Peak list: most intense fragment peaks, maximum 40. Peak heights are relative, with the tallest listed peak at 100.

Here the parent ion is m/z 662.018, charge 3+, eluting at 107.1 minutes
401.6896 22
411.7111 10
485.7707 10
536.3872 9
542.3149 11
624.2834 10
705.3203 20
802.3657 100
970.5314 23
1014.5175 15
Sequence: VC[+57.0215]REQEVITVRVQDPR (tentative)
Measured neutral mass: 1983.032 Da
Fragment matches:
  485.7707 y8++
  542.3149 y9++
  802.3657 b6
  970.5314 y8
  1014.5175 b8

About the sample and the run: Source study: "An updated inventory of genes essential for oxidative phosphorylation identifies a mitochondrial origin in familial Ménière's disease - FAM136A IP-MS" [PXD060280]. Sample: Homo sapiens. The digestion used trypsin. The spectra come from Orbitrap Exploris 480, and fragmentation was by HCD.